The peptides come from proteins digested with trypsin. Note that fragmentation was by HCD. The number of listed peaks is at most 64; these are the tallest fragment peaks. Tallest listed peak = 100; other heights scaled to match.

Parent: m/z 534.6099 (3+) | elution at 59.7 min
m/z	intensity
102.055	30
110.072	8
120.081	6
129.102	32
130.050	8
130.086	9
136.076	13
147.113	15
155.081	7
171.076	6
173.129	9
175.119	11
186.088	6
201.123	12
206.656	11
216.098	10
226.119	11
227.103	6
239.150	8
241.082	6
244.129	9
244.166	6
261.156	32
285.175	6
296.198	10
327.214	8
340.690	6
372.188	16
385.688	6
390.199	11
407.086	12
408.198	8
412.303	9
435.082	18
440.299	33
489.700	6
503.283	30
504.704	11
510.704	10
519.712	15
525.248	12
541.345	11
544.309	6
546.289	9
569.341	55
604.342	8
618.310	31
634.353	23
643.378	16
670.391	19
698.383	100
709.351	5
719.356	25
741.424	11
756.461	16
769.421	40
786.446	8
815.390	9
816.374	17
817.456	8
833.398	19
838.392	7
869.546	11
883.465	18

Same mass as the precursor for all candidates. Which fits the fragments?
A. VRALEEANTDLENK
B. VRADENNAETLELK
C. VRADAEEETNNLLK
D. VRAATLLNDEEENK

Result: A, VRALEEANTDLENK. Matches among the b and y ions: 14 for A, 2 for B, 3 for C and 4 for D.

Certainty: confident, 99%
Peak assignments:
Imm-E 102.055
b(2)-NH3++ 120.081
y(1)-H2O 129.102
y(1)-NH3 130.086
y(1) 147.113
int. AN 186.088
int. NT 216.098
b(2)-NH3 239.150
y(2)-NH3 244.129
y(2) 261.156
b(5)++ 285.175
b(3) 327.214
b(6)-H2O++ 340.690
y(3)-H2O 372.188
y(3) 390.199
y(7)-H2O++ 408.198
a(4) 412.303
b(4) 440.299
y(4) 503.283
a(5) 541.345
b(5) 569.341
y(5) 618.310
a(6) 670.391
b(6) 698.383
y(6) 719.356
a(7) 741.424
b(7) 769.421
y(7)-H2O 815.390
y(7)-NH3 816.374
y(7) 833.398
b(8) 883.465